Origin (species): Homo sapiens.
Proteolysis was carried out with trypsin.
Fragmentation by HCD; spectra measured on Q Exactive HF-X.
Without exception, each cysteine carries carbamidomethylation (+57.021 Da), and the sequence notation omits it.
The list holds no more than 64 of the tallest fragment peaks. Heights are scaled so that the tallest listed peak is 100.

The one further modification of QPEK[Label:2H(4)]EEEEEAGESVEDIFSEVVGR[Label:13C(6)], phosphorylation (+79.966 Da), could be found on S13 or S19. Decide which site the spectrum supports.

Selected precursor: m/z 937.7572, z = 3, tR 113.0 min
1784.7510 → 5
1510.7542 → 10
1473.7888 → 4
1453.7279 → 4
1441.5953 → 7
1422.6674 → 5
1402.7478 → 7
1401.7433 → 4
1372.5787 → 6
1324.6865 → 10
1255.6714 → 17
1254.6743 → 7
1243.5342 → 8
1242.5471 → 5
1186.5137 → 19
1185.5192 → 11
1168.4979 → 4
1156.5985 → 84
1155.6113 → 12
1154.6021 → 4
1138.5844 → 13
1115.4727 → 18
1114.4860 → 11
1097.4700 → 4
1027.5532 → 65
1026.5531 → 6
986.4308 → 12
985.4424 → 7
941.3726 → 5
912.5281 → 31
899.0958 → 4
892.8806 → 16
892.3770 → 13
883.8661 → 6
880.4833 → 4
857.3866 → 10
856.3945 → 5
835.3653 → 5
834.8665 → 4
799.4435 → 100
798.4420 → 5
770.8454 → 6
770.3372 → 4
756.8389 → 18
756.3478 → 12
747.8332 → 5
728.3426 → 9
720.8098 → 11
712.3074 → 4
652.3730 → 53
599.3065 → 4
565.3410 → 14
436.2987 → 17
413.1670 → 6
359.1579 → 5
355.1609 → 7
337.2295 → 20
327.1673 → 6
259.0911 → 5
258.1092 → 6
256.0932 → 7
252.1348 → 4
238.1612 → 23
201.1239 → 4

Judged by y7+ at 799.4435, y9+ at 1027.5532 and y10+ at 1156.5985, the fit is to S13 and not to S19. Result: site S13, QPEK[Label:2H(4)]EEEEEAGES[Phospho]VEDIFSEVVGR[Label:13C(6)].

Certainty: secure, 99%
Annotation: {"y2+": 238.16, "int. EAG": 258.11, "int. EE": 259.09, "a3+": 327.17, "y3+": 337.23, "b3+": 355.16, "y4+": 436.30, "y5+": 565.34, "y6+": 652.37, "b6-NH3+": 728.34, "y7+": 799.44, "b7-H2O+": 856.39, "b7-NH3+": 857.39, "y8+": 912.53, "b16-H2O++": 941.37, "b8-H2O+": 985.44, "b8-NH3+": 986.43, "y9+": 1027.55, "b9-H2O+": 1114.49, "b9-NH3+": 1115.47, "y10-H2O+": 1138.58, "y10+": 1156.60, "b10-H2O+": 1185.52, "b10-NH3+": 1186.51, "b11-H2O+": 1242.55, "b11-NH3+": 1243.53, "y11+": 1255.67, "y12-H3PO4+": 1324.69, "b12-NH3+": 1372.58, "y12+": 1422.67, "y13-H3PO4+": 1453.73, "y14-H3PO4+": 1510.75}